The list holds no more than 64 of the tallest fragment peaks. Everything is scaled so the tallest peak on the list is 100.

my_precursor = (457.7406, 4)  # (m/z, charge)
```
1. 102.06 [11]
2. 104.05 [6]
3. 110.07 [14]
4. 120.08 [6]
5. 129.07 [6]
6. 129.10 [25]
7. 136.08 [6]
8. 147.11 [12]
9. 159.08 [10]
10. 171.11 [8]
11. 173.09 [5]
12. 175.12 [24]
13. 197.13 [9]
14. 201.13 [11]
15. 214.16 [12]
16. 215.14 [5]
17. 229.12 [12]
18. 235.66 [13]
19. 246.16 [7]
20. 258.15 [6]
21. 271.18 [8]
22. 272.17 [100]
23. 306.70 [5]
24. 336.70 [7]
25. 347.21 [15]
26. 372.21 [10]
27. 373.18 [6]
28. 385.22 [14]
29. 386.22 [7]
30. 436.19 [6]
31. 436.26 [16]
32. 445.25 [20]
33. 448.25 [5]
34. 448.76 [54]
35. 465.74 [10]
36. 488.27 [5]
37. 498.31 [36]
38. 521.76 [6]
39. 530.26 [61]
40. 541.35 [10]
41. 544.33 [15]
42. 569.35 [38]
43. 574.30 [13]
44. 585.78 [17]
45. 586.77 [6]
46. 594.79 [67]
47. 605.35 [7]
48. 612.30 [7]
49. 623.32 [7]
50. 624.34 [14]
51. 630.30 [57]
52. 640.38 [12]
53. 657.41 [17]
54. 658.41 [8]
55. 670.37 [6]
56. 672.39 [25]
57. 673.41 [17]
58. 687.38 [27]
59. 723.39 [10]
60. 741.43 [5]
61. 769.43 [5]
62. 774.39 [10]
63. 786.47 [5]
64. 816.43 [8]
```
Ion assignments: 175.12 = y1+ +R, 246.16 = y2+ +A, 347.21 = y3+ +T, 774.39 = y7+, 465.74 = y8++ +R, 530.26 = y9++ +E, 594.79 = y10++ +E, 630.30 = y11++ +A, 385.22 = b3+ +LRD, 498.31 = b4+ +L, 569.35 = b5+ +A, 640.38 = b6+ +A, 769.43 = b7+ +E, 585.78 = y10-H2O++, 541.35 = a5+, 102.06 = Imm-E
Ranked matches:
1. LRDLAAEERPQSDTAR (prob. 99%)
Molecular formula: C74H126N26O28; Calculated monoisotopic mass: 1826.9235 Da; Share of listed intensity explained: 39%; Backbone bonds with an ion: 10 of 15; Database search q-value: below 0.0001; Protein: ATPase (C3Y92_05045, A0A4P6HHN9); Location: 487-502; Neutral mass: 1826.933 Da; Residues the ladder does not order: L1-D3, P10-D13

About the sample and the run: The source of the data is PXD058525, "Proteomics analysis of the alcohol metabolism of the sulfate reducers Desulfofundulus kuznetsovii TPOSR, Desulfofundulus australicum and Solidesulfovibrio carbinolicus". Recorded for this sample: material: cells; genotype: wild type; treatment: electron donor: methanol; dose: 20 mM; medium: sulfate basal medium with cobalt and vitamin B12; time: mid-exponential phase. The peptides come from proteins digested with trypsin. Which instrument and fragmentation? Orbitrap Exploris 480 and HCD.